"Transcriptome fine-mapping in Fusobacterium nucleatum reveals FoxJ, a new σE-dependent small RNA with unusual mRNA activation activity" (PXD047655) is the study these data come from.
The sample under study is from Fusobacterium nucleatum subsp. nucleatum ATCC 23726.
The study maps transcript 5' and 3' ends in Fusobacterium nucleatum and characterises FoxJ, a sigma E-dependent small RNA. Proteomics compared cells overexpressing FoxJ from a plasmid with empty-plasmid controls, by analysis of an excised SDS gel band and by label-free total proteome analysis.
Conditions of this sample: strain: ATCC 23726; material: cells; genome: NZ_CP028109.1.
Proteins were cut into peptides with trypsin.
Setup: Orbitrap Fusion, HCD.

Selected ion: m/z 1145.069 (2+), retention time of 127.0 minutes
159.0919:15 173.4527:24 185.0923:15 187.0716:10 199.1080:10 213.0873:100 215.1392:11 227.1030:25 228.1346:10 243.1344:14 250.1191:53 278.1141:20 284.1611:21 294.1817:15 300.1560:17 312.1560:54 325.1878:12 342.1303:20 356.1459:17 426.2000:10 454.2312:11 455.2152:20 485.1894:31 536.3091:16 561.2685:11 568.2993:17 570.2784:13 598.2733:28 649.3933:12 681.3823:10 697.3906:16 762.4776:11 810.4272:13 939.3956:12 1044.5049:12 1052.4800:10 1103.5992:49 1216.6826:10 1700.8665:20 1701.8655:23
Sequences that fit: {"NYPDVPEEELPEDIILEFK": "good, 90%"}
Modified residues: none
Intensity explained: 52%
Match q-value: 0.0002
Protein's organism: Fusobacterium nucleatum
Precursor neutral mass: 2288.123 Da
Ions assigned:
250.1191: a2+
278.1141: b2+
294.1817: y2+
312.1560: int. PDV
342.1303: int. PED
356.1459: int. PEE
455.2152: int. VPEE
485.1894: int. PEEE
536.3091: y4+
568.2993: int. PEDII
598.2733: int. PEEEL
649.3933: y5+
681.3823: int. PEDIIL
762.4776: y6+
1103.5992: y9+
1216.6826: y10+
1700.8665: y14+
1701.8655: y14+ isotope